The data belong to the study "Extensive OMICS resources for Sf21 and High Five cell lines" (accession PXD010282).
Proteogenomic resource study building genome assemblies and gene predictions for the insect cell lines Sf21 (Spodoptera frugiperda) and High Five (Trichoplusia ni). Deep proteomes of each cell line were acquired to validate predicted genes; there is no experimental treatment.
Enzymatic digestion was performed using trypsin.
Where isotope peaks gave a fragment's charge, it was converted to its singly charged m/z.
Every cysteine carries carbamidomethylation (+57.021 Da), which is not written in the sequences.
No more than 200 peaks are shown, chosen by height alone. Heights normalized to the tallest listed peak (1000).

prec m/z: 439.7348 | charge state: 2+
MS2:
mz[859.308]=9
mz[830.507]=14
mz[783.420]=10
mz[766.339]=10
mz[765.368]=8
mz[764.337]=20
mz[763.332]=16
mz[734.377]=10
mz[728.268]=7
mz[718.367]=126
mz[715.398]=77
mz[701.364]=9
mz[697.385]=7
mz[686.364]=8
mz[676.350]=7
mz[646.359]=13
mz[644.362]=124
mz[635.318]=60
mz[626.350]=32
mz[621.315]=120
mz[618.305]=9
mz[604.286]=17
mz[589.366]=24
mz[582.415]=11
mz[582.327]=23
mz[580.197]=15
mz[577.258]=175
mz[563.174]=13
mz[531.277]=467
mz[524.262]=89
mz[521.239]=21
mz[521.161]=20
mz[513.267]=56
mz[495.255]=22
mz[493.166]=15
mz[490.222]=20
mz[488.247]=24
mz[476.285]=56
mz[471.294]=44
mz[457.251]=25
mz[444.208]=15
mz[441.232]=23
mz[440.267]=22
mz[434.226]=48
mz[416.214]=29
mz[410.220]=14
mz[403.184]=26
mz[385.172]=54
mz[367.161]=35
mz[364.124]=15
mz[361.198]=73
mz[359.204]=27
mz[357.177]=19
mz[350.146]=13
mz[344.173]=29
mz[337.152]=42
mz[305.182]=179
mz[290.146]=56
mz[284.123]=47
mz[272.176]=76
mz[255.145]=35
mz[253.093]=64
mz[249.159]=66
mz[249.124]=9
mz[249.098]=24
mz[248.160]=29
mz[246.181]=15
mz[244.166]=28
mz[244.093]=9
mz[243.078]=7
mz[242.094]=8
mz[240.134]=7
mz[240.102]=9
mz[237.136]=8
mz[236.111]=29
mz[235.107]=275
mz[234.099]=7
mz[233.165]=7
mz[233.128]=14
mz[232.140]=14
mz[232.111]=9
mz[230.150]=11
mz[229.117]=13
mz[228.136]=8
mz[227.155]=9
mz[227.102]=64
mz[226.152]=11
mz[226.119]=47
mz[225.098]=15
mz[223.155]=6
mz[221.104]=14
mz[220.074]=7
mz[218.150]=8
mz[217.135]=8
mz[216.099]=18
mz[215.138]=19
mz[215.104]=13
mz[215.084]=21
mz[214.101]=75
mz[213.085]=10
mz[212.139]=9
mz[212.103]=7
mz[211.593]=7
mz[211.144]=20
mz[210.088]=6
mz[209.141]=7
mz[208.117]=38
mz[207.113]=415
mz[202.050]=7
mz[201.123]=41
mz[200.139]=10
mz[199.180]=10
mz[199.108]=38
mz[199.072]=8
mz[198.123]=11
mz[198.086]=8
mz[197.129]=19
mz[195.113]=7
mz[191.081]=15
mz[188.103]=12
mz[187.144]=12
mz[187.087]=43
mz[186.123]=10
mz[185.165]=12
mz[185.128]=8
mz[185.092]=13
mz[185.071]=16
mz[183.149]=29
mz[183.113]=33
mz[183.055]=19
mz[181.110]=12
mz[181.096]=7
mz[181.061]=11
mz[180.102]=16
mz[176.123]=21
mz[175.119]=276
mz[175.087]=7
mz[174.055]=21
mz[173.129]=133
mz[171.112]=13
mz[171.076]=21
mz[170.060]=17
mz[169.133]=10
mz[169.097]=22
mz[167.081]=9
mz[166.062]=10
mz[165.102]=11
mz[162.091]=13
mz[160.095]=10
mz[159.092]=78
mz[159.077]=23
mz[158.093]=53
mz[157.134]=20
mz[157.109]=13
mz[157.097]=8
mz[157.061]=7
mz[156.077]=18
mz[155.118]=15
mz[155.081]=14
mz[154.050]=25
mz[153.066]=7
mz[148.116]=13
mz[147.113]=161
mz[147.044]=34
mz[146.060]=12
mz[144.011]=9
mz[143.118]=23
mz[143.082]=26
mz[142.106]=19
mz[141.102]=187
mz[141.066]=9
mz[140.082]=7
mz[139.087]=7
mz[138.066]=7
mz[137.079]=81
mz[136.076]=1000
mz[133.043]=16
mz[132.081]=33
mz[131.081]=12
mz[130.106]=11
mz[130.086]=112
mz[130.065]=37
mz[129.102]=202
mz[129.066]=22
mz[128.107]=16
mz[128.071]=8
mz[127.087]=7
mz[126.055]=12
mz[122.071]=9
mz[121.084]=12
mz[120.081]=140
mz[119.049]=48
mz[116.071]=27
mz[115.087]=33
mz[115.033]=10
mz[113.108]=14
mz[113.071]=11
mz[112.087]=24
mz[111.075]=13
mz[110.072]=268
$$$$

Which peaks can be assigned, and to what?
147.113 -> y1 +K | 248.160 -> y2 +T | 305.182 -> y3 +G | 434.226 -> y4 +E | 531.277 -> y5 +P | 644.362 -> y6 +L | 715.398 -> y7 +A | 235.107 -> b2 +YA | 129.102 -> y1-H2O | 130.086 -> y1-NH3 | 230.150 -> y2-H2O | 416.214 -> y4-H2O | 513.267 -> y5-H2O | 626.350 -> y6-H2O | 697.385 -> y7-H2O | 207.113 -> a2 | 131.081 -> GT-CO internal | 141.066 -> GT-H2O internal | 157.134 -> AL-CO internal | 159.077 -> GT internal | 183.149 -> LP-CO internal | 185.128 -> AL internal | 199.108 -> PE-CO internal | 211.144 -> LP internal | 227.102 -> PE internal | 284.123 -> PEG internal | 385.172 -> PEGT internal | 136.076 -> imm(Y) | 130.106 -> y1-H2O 13C | 137.079 -> imm(Y) 13C | 148.116 -> y1 13C | 208.117 -> a2 13C | 236.111 -> b2 13C

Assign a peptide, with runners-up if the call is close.
YALPEGTK (confidence 0.99)

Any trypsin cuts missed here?
Missed sites: 0.

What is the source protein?
SFRICE013253.2 (SFRICE013253.2, A0A2H1W2W7, Spodoptera frugiperda), residues 318 to 325; the same sequence is also encoded elsewhere (other genes: 1).

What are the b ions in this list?
b2.

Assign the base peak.
m/z 136.076 is labelled imm(Y), which refers to the immonium ion of tyrosine.